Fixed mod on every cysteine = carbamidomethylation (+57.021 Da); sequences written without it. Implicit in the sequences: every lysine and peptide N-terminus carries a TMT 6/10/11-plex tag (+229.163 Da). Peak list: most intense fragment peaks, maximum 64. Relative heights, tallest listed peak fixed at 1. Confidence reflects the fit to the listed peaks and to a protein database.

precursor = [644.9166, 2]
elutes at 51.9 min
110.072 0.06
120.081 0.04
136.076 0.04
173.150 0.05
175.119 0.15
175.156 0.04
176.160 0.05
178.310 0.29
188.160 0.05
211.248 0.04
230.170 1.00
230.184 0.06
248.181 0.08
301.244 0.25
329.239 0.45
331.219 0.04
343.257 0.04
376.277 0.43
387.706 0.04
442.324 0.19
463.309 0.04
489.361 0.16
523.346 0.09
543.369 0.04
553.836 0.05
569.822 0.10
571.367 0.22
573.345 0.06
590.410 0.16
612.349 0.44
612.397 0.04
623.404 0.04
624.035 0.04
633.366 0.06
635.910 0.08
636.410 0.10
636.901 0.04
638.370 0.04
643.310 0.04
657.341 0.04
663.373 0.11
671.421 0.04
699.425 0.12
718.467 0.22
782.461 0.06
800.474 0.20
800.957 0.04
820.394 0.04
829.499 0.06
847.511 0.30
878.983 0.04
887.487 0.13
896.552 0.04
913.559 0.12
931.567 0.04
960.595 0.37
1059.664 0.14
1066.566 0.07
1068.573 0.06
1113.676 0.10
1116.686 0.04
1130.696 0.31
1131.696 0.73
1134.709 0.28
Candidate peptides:
  VIEQTLK | 99%
Mods: only the fixed ones
Elemental formula: C53[13C]8H107N11[15N]2O16
Theoretical neutral mass: 1287.8168 Da
Precursor mass error: +1.4 ppm
Cleavages seen: 6 of 6
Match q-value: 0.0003
Measured neutral mass: 1287.819 Da
Stretches of unproven order: none
Peaks accounted for:
110.072 0.06 unknown
120.081 0.04 unknown
136.076 0.04 unknown
173.150 0.05 unknown
175.119 0.15 unknown
175.156 0.04 unknown
176.160 0.05 unknown
178.310 0.29 unknown
188.160 0.05 unknown
211.248 0.04 unknown
230.170 1.00 intact tag
230.184 0.06 unknown
248.181 0.08 unknown
301.244 0.25 a1
329.239 0.45 b1
331.219 0.04 unknown
343.257 0.04 unknown
376.277 0.43 y1
387.706 0.04 unknown
442.324 0.19 b2
463.309 0.04 unknown
489.361 0.16 y2
523.346 0.09 unknown
543.369 0.04 a3
553.836 0.05 unknown
569.822 0.10 unknown
571.367 0.22 b3
573.345 0.06 unknown
590.410 0.16 y3
612.349 0.44 unknown
612.397 0.04 unknown
623.404 0.04 unknown
624.035 0.04 unknown
633.366 0.06 unknown
635.910 0.08 precursor-H2O++
636.410 0.10 precursor-NH3++
636.901 0.04 unknown
638.370 0.04 unknown
643.310 0.04 unknown
657.341 0.04 unknown
663.373 0.11 unknown
671.421 0.04 unknown
699.425 0.12 b4
718.467 0.22 y4
782.461 0.06 b5-H2O
800.474 0.20 b5
800.957 0.04 unknown
820.394 0.04 unknown
829.499 0.06 y5-H2O
847.511 0.30 y5
878.983 0.04 unknown
887.487 0.13 unknown
896.552 0.04 unknown
913.559 0.12 b6
931.567 0.04 unknown
960.595 0.37 y6
1059.664 0.14 unknown
1066.566 0.07 unknown
1068.573 0.06 unknown
1113.676 0.10 unknown
1116.686 0.04 unknown
1130.696 0.31 unknown
1131.696 0.73 unknown
1134.709 0.28 unknown

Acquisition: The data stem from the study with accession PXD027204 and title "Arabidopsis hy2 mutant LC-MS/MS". The biological material was derived from Arabidopsis thaliana. Sample conditions: strain: Col-4; material: seedlings; genotype: wild type; medium: half-strength Murashige and Skoog, 1% sucrose, agar; fraction: 5. The proteins had been digested by trypsin. For these measurements the instrument was Orbitrap Fusion Lumos and fragmentation was done by HCD.